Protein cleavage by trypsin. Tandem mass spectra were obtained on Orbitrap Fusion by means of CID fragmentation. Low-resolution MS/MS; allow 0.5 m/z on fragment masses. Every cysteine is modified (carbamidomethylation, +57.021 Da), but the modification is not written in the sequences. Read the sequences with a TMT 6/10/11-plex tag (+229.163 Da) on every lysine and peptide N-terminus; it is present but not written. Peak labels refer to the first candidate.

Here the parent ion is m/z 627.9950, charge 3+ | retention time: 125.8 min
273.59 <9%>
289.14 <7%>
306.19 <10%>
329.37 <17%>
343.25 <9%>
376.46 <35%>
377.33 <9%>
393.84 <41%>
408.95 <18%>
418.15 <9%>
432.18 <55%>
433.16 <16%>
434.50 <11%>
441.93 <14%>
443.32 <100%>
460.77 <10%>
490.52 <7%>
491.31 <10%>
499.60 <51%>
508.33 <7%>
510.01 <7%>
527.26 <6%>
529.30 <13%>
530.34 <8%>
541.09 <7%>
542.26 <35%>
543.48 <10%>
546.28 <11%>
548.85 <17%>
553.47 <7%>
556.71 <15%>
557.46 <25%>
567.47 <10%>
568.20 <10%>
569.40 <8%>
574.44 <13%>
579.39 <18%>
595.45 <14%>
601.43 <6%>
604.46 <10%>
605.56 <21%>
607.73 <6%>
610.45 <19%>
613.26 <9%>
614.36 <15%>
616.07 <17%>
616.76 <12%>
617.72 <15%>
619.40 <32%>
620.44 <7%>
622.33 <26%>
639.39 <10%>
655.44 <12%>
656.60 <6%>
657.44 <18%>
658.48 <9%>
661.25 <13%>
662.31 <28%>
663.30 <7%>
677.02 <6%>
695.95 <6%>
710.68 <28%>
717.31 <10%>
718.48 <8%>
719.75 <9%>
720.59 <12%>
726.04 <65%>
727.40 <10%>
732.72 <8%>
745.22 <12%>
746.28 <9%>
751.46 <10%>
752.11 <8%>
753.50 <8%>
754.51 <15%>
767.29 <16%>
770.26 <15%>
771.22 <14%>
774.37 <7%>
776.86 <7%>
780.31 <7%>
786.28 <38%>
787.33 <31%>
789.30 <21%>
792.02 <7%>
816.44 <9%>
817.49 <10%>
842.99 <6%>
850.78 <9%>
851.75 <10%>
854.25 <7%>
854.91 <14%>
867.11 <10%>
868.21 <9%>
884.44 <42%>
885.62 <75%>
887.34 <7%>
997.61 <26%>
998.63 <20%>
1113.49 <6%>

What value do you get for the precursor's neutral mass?
The value is 1880.963 Da, the product of (m/z − 1.00728) and 3.

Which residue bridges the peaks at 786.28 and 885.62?
They sit 99.34 apart, and that matches valine (V) (residue mass 99.07).

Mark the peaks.
306.19 y_2 +MR | 443.32 y_3 +H | 542.26 y_4 +V | 655.44 y_5 +L | 884.44 y_7 +ND | 997.61 y_8 +L | 499.60 y_8^2+ | 548.85 y_9^2+ +V | 726.04 y_12^2+ +PQE | 432.18 b_2 +SD | 529.30 b_3 +P | 657.44 b_4 +Q | 786.28 b_5 +E | 393.84 b_5^2+ | 885.62 b_6 +V | 614.36 b_9^2+ +LND | 720.59 b_11^2+ +LV | 789.30 b_12^2+ +H | 639.39 b_4-H2O | 622.33 parent-H2O^3+ | 433.16 b_2 isotope | 656.60 y_5 isotope | 658.48 b_4 isotope

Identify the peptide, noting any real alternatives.
SDPQEVLNDLVHMR
Probability: 0.99
Alternatives: none close

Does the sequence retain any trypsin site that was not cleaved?
Zero missed sites.